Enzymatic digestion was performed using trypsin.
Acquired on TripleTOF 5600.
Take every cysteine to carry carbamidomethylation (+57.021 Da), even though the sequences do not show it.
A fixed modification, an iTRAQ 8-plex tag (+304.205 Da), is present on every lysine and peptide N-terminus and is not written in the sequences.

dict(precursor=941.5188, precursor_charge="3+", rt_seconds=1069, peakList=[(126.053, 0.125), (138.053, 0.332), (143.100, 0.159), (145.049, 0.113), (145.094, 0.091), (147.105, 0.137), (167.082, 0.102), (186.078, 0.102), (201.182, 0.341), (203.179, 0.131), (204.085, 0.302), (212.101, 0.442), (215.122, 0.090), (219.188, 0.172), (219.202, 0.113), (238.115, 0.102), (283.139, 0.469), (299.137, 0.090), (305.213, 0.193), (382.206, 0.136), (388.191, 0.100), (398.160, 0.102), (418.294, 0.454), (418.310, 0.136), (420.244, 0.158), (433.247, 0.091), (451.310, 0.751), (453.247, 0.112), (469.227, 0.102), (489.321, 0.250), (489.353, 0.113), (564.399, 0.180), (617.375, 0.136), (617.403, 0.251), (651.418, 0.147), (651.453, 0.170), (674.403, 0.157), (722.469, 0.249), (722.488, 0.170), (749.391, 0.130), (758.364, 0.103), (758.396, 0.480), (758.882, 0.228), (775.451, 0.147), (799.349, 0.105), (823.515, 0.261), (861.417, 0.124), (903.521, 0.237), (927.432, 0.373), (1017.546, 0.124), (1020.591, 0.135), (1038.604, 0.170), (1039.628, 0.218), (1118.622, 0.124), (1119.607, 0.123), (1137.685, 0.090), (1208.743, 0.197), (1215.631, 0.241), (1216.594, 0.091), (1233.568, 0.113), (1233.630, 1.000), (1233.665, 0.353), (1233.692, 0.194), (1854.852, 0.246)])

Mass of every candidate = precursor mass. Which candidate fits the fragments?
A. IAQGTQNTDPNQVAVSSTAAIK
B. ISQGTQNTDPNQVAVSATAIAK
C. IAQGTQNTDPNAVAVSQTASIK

Answer: C (IAQGTQNTDPNAVAVSQTASIK). A count of matched b and y ions gives 10 for A, 2 for B and 14 for C.

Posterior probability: 99%
Peak labels:
451.310 → y1
564.399 → y2
651.418 → y3
722.469 → y4
823.515 → y5
1038.604 → y7
1137.685 → y8
418.294 → b1
617.403 → b3
674.403 → b4
775.451 → b5
903.521 → b6
1017.546 → b7
1118.622 → b8
1233.630 → b9
1020.591 → y7-H2O
1215.631 → b9-H2O
1216.594 → b9-NH3
283.139 → internal-PNA
382.206 → internal-PNAV
305.213 → whole tag